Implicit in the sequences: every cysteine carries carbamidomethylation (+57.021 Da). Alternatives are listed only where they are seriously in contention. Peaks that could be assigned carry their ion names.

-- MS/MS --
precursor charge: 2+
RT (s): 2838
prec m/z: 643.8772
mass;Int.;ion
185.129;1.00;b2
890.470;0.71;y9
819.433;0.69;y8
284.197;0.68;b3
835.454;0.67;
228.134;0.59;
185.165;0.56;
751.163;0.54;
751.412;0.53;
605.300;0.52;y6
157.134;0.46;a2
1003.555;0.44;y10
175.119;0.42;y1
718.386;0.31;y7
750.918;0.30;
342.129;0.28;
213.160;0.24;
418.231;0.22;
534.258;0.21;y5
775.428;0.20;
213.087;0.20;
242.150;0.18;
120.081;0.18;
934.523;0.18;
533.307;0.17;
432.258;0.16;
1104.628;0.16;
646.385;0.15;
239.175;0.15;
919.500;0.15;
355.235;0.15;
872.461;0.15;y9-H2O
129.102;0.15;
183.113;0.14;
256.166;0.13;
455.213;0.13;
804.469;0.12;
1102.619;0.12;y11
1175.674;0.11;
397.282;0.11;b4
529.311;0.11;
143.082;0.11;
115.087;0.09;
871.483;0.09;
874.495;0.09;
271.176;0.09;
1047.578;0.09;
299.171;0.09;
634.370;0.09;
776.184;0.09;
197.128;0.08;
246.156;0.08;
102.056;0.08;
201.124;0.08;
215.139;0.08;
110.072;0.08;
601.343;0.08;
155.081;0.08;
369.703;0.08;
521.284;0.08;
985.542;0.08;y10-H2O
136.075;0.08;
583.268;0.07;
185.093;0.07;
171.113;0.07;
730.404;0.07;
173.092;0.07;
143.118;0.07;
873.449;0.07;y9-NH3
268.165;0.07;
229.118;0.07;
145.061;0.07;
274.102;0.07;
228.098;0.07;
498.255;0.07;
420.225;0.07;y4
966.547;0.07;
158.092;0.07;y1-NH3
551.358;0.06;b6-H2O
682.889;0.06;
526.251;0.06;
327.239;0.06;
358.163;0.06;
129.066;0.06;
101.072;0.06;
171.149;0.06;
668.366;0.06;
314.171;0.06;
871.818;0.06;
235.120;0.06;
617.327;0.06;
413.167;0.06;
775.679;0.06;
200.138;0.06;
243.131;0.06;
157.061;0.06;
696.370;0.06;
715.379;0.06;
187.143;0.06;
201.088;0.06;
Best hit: ALVLATLANGTSR (confident, 99%)
Elemental formula: C55H99N17O18
Mass error: +3.5 ppm
Matched intensity: 36%
Bonds covered: 9 of 12
Protein: 3-phosphoshikimate 1-carboxyvinyltransferase (aroA, Q0RD35)
Location: 42-54
Organism: Frankia alni
Residues whose order the peaks leave open: A1-L2, G10-S12
Probable co-eluting peptide: AGVAPDELAGIVPHQANLR [z=3] - 129.07 b2; 228.13 b3; 299.17 b4; 601.34 y5; 835.45 y7; 934.52 y8; 1104.63 y10; 1175.67 y11

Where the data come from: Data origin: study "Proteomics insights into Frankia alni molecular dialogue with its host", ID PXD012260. In terms of species, the sample is from Frankia alni ACN14a. Peptides were produced with trypsin as the protease. Data acquired on Q Exactive.